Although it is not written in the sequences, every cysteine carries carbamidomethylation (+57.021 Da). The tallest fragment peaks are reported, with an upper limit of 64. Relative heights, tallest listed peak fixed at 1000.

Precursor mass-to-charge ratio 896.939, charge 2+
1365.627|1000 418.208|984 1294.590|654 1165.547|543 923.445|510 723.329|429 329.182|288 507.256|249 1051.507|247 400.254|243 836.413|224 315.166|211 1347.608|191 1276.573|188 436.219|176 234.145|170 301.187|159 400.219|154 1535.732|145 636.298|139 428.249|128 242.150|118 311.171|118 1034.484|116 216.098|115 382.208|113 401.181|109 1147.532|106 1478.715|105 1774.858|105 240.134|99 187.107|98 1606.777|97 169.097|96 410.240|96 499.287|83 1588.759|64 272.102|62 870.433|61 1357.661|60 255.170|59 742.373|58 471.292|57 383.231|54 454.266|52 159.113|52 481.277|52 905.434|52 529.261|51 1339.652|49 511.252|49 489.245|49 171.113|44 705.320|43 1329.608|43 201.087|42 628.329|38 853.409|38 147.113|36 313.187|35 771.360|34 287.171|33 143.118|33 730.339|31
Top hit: VSAGLAENQSLSEAW(ox)SK [high]
Explained intensity: 89%; Bond coverage: 15 of 16; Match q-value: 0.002; Protein: Photosystem II CP47 reaction center protein (psbB, Q3C1K3); Measured neutral mass: 1791.863 Da; Order taken from the database: V1-S2
Ion assignments: {"GL-CO internal": 143.118, "y1": 147.113, "a2": 159.113, "b2-H2O": 169.097, "GL internal": 171.113, "b2": 187.107, "AE internal": 201.087, "QS internal": 216.098, "y2": 234.145, "b3-H2O": 240.134, "AGL internal": 242.150, "a4": 287.171, "QSL-H2O internal": 311.171, "AGLA internal": 313.187, "b4": 315.166, "QSL internal": 329.182, "a5": 400.254, "b5-H2O": 410.240, "y3-H2O": 418.208, "b5": 428.249, "y3": 436.219, "a6": 471.292, "b6-H2O": 481.277, "y4-H2O": 489.245, "b6": 499.287, "y4": 507.256, "b7": 628.329, "y5": 636.298, "y6-H2O": 705.320, "y6": 723.329, "b8": 742.373, "y7": 836.413, "b9-NH3": 853.409, "b9": 870.433, "y8-H2O": 905.434, "y8": 923.445, "y9-NH3": 1034.484, "y9": 1051.507, "y10-H2O": 1147.532, "y10": 1165.547, "y11-H2O": 1276.573, "y11": 1294.590, "b14-H2O": 1339.652, "y12-H2O": 1347.608, "b14": 1357.661, "y12": 1365.627, "y13": 1478.715, "y14": 1535.732, "y15-H2O": 1588.759, "y15": 1606.777}

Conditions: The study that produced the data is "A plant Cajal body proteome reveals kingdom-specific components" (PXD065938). The sample was sourced from Nicotiana benthamiana. Conditions of this sample: material: leaf nuclear fractions and isolated Cajal bodies; extract: fluorescence-activated sorted nuclei and particles, crosslink reversed; method: label-free, Orbitrap Exploris 480, top20 HCD; pooled peak list. Proteolysis was carried out with trypsin. These are deconvoluted peaks, so an ion of higher charge, the precursor included, can appear at its 1+ m/z.